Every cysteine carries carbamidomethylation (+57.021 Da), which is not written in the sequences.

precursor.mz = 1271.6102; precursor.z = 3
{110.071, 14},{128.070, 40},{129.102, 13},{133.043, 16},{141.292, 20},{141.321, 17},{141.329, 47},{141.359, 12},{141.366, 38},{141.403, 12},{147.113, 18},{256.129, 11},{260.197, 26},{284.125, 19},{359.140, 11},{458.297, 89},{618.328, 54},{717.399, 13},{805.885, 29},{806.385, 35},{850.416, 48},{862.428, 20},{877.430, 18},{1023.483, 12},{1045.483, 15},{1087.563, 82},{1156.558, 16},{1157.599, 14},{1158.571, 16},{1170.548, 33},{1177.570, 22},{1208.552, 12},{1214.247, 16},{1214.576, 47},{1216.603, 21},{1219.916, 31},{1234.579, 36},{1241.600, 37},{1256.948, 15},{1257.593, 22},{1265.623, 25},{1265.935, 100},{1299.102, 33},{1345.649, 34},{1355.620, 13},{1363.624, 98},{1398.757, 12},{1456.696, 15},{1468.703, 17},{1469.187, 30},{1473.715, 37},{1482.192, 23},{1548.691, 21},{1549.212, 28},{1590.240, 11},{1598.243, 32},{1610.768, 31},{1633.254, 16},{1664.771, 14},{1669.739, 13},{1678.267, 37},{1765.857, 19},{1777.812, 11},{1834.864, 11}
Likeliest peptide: PQS(+27.99)PQQRPPLLQQCCNELHQEEPLCVCPTLK [0.55]
Peak identities: Imm-H (110.071), y_1-18 (129.102), Imm-C(cam) (133.043), y_1 (147.113), y_2 (260.197), int(CPT) (359.140), y_4 (458.297), y_5 (618.328), y_6 (717.399), y_13^2+ (805.885), y_13^2+ M+1 (806.385), b_7 (850.416), y_14^2+ (862.428), y_7 (877.430), b_17^2+ (1045.483), y_9 (1087.563), b_10 (1157.599), b_19^2+ (1170.548), y_10 (1216.603), b_20^2+ (1234.579), prec-17^3+ (1265.935), b_21^2+ (1299.102), y_11 (1345.649), b_22^2+ (1363.624), b_12 (1398.757), b_24^2+ (1468.703), y_12 (1473.715), y_24^2+ (1482.192), b_26^2+ (1598.243), y_13 (1610.768), b_27-17^2+ (1669.739), b_27^2+ (1678.267), y_15-18 (1834.864)

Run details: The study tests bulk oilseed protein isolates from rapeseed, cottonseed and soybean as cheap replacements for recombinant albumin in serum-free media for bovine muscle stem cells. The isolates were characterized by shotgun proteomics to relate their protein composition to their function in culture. Alkaline extraction (pH 12.5), acid precipitation (pH 4.5), resolubilization at pH 7.2, 3 kDa ultrafiltration; DTT/IAA, S-trap trypsin digestion; nanoLC C18 100-min gradient, Orbitrap Exploris 480 DDA. Sample conditions: organism: Brassica napus; material: rapeseed protein isolate; extract: alkaline extraction, acid precipitation, soluble at pH 7.2, ultrafiltration 3 kDa. The proteins had been digested by trypsin. The spectra come from Orbitrap Exploris 480, and fragmentation was by HCD.